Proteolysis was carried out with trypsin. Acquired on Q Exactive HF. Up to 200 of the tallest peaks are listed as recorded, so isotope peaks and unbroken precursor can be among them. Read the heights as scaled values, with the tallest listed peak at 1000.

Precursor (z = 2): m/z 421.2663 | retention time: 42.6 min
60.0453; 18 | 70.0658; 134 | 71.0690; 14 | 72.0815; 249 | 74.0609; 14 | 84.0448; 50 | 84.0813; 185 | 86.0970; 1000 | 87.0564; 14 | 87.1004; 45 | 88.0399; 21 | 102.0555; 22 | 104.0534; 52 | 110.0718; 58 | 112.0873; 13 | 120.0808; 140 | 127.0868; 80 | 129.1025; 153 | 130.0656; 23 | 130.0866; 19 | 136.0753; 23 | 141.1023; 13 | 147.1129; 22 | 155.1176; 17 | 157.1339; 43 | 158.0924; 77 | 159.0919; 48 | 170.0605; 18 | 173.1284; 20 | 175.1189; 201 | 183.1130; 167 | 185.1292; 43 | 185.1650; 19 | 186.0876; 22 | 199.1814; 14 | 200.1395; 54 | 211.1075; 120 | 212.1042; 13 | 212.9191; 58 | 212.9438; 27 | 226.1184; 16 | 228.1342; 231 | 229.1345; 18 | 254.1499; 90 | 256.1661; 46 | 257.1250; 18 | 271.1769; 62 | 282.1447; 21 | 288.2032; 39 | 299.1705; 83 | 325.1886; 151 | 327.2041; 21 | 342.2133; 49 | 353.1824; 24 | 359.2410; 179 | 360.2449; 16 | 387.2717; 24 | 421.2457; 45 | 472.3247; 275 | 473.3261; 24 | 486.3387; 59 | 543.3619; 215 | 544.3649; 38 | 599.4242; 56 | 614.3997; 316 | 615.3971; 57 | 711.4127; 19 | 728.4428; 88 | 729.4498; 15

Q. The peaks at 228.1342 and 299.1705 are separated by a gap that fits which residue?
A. With a residue mass of 71.0371, alanine (A) matches the gap of 71.0363.

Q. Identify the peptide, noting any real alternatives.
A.
- LNAAIAIR, 99%

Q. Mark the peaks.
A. 86.0970 immonium L/I | 87.0564 immonium N | 87.1004 immonium L/I isotope | 112.0873 immonium R-NH3 | 157.1339 int(AI-CO) | 158.0924 y1-NH3 | 175.1189 y1 | 185.1292 int(AI) | 186.0876 int(NA) | 200.1395 a2 | 211.1075 b2-NH3 | 228.1342 b2 | 256.1661 int(AAI) | 257.1250 int(NAA) | 271.1769 a3 | 282.1447 b3-NH3 | 288.2032 y2 | 299.1705 b3 | 327.2041 int(AAIA) | 342.2133 y3-NH3 | 353.1824 b4-NH3 | 359.2410 y3 | 360.2449 y3 isotope | 472.3247 y4 | 473.3261 y4 isotope | 543.3619 y5 | 544.3649 y5 isotope | 614.3997 y6 | 711.4127 y7-NH3 | 728.4428 y7 | 729.4498 y7 isotope